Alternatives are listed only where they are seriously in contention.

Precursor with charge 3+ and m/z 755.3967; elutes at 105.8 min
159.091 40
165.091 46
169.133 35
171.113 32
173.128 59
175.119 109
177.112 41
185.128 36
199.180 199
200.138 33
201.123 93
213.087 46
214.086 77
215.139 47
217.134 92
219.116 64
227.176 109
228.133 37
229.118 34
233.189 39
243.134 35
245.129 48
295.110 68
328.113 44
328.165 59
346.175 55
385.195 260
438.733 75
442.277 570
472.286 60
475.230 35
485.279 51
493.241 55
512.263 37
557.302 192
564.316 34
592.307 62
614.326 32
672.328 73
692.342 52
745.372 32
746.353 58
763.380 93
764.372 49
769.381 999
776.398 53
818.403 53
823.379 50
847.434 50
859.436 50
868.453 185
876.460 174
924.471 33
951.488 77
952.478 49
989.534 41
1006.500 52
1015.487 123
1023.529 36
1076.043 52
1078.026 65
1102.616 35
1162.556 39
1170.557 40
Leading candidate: LLPFTFVGNLFM[Oxidation]VPDDPLGR
Confidence in the match: very strong
Other candidates: -
PTMs: oxidation on M12
Explained intensity: 64%
Observed mass: 2263.168 Da
Order not fixed by the main ion series: P3-N9, P17-G19
Ion assignments: 175.119 y1 +R | 442.277 y4 +PLG | 557.302 y5 +D | 672.328 y6 +D | 769.381 y7 +P | 385.195 y7²⁺ | 868.453 y8 +V | 1015.487 y9 +M[Oxidation] | 1162.556 y10 +F | 1076.043 y19²⁺ | 227.176 b2 +LL | 989.534 b9 | 1102.616 b10 +L | 951.488 y9-CH4SO | 199.180 a2 | 171.113 internal-LG | 200.138 internal-NL-CO | 213.087 internal-PD | 217.134 internal-PF-CO | 228.133 internal-NL | 245.129 internal-PF | 295.110 internal-FM[Oxidation] | 328.113 internal-PDD | 328.165 internal-PFT-H2O | 346.175 internal-PFT | 493.241 internal-PFTF

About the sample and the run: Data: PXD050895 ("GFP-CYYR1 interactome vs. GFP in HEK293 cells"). Taxon: Homo sapiens. GFP-Trap pull-down from transfected HEK293 lysates, on-bead trypsin/LysC digestion, C18 StageTip desalting; nanoLC (50 cm C18, 91 min gradient) on Q Exactive HF-X, data-dependent top-20 HCD, label-free quantification. Sample details: strain: HEK293; material: cell lysate; extract: GFP-Trap affinity pull-down. Digestion enzyme: trypsin. Note that the data were acquired on Q Exactive HF-X with HCD fragmentation.